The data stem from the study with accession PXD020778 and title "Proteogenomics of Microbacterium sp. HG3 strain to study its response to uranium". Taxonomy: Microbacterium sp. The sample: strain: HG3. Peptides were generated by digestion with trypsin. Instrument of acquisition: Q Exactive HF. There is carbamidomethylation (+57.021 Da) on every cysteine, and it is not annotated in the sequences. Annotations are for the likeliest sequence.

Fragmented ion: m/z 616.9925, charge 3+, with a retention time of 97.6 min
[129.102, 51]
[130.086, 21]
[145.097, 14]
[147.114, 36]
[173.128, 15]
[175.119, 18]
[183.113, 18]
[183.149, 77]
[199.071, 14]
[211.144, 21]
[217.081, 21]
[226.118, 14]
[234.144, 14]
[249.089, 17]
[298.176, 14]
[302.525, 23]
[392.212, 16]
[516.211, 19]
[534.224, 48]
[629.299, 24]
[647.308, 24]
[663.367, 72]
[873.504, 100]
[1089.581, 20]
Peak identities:
mz,ion
147.114,y1
234.144,y2
392.212,y4
663.367,y7
873.504,y9
1089.581,y11
249.089,b2
534.224,b5
647.308,b6
129.102,y1-H2O
130.086,y1-NH3
516.211,b5-H2O
629.299,b6-H2O
183.149,int PL-CO
199.071,int SE-H2O
211.144,int PL
217.081,int SE
298.176,int PLS
Putative peptide: M(+15.99)TVADIISEPLSAIGTSK
Confidence: high
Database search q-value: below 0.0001
Observed mass: 1847.956 Da
Order not shown by the fragments: M1-T2, V3-D5, S8-E9, P10-L11, S12-I14, G15-T16